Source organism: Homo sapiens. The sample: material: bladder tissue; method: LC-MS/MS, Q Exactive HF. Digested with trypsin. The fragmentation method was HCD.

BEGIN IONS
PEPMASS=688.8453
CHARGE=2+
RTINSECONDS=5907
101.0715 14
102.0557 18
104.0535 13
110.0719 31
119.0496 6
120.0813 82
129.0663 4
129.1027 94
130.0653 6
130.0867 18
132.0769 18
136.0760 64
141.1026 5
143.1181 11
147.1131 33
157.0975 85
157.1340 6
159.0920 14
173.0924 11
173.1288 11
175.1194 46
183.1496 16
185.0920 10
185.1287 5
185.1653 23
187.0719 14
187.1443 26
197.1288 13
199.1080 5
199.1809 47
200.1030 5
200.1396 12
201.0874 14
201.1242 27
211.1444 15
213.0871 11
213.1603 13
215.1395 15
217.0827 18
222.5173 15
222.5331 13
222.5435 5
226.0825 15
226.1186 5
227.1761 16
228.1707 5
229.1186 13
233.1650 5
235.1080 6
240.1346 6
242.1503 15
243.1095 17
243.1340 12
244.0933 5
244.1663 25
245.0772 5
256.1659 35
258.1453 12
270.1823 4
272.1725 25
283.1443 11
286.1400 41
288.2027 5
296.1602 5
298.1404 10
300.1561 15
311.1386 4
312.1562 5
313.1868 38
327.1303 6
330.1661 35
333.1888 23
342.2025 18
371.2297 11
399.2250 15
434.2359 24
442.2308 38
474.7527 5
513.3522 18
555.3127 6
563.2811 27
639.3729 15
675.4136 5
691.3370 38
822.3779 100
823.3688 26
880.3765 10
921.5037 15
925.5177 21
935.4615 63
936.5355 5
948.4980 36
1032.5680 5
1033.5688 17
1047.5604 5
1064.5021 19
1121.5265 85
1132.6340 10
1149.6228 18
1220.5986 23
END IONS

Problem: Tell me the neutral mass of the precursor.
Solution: Mass (neutral) 1375.676 Da, computed as (m/z − 1.00728) × 2.

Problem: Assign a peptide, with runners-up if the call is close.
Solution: [+43.0058]-LVGEIMQETGTR
Estimated confidence: 99%
Other contenders: -

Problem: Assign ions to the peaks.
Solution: 175.1194 -> y1, 333.1888 -> y3, 434.2359 -> y4, 563.2811 -> y5, 691.3370 -> y6, 822.3779 -> y7, 935.4615 -> y8, 1064.5021 -> y9, 1121.5265 -> y10, 1220.5986 -> y11, 157.0975 -> b1, 256.1659 -> b2, 313.1868 -> b3, 442.2308 -> b4, 555.3127 -> b5, 129.1027 -> a1, 228.1707 -> a2, 286.1400 -> int VGE, 300.1561 -> int GEI, 399.2250 -> int VGEI, 101.0715 -> immonium Q, 102.0557 -> immonium E, 104.0535 -> immonium M

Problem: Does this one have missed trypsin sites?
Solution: Zero missed sites.